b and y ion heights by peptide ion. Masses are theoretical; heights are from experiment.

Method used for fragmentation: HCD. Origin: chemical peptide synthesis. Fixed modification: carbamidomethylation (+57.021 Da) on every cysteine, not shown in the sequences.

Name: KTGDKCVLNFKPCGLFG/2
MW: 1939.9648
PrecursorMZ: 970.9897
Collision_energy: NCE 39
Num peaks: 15
223.11 45 y2
230.15 14 b2
287.17 11 b3
402.20 92 b4
530.29 55 b5
553.24 8 y5
582.30 11 b10^2+
650.30 100 y6
690.32 21 b6
778.39 31 y7
789.39 40 b7
902.48 40 b8
925.46 9 y8
1016.52 18 b9
1163.59 22 b10

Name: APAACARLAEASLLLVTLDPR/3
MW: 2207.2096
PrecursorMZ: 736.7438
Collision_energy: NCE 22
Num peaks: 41
169.10 2 b2
240.13 3 b3
272.17 100 y2
311.17 2 b4
350.70 1 y6^2+
387.20 31 y3
406.22 1 b8^2+
407.25 3 y7^2+
441.73 2 b9^2+
463.79 3 y8^2+
471.20 1 b5
500.28 28 y4
506.26 5 b10^2+
520.33 1 y9^2+
541.77 9 b11^2+
585.29 20 b12^2+
601.33 60 y5
641.83 40 b13^2+
698.37 93 b14^2+
700.40 71 y6
754.92 63 b15^2+
804.45 33 b16^2+
811.42 2 b8
813.48 45 y7
854.97 18 b17^2+
882.46 2 b9
911.52 4 b18^2+
926.57 20 y8
949.53 2 y17^2+
969.03 15 b19^2+
985.05 2 y18^2+
1011.50 3 b10
1020.57 3 y19^2+
1039.65 2 y9
1082.54 2 b11
1126.68 2 y10
1169.57 2 b12
1197.72 1 y11
1282.66 4 b13
1395.74 3 b14
1508.83 1 b15

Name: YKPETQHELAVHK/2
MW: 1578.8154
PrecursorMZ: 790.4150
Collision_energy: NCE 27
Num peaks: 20
147.11 2 y1
284.17 9 y2
292.17 10 b2
383.24 1 y3
454.28 2 y4
531.79 3 y9^2+
567.36 3 y5
644.84 100 y11^2+
696.40 1 y6
708.88 5 y12^2+
717.36 6 b12^2+
833.46 3 y7
1013.47 2 b8
1062.57 4 y9
1126.55 1 b9
1191.61 2 y10
1197.59 2 b10
1288.66 29 y11
1296.66 8 b11
1433.72 1 b12

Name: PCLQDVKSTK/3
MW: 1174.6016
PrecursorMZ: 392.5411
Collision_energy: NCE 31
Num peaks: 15
147.11 87 y1
232.15 11 y4^2+
248.16 21 y2
258.09 75 b2
281.68 99 y5^2+
335.19 100 y3
371.17 56 b3
403.22 11 y7^2+
463.29 79 y4
499.23 34 b4
539.78 30 y9^2+
562.36 18 y5
614.26 87 b5
677.38 31 y6
805.44 36 y7

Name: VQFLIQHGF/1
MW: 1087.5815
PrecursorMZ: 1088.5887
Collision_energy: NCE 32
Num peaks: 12
228.13 53 b2
360.17 100 y3
375.20 93 b3
488.23 23 y4
488.29 56 b4
601.31 11 y5
601.37 18 b5
714.39 11 y6
729.43 10 b6
861.46 18 y7
866.49 22 b7
923.51 12 b8

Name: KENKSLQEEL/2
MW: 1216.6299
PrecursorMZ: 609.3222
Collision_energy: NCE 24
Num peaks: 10
132.10 15 y1
261.14 14 y2
372.19 17 b3
479.25 36 b8^2+
500.28 19 b4
543.77 100 b9^2+
828.46 26 b7
957.50 21 b8
960.50 34 y8
1089.54 19 y9

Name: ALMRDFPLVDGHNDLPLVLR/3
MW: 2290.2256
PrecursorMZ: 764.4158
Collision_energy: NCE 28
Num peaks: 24
175.12 43 y1
185.13 11 b2
288.20 10 y2
416.21 9 b7^2+
538.81 50 y9^2+
567.32 58 y10^2+
587.30 11 b5
597.41 97 y5
624.84 53 y11^2+
676.84 36 b12^2+
710.49 42 y6
733.86 54 b13^2+
734.37 82 b6
779.44 12 y14^2+
791.38 57 b14^2+
825.52 40 y7
847.92 45 b15^2+
852.98 10 y15^2+
939.56 100 y8
944.50 51 b8
1043.57 36 b9
1158.60 61 b10
1215.62 50 b11
1248.67 27 y11

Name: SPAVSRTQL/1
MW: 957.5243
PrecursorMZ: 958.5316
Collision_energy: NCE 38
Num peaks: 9
185.09 27 b2
256.13 100 b3
355.20 26 b4
361.21 8 y3
442.23 10 b5
598.33 20 b6
604.34 7 y5
827.44 13 b8
871.50 5 y8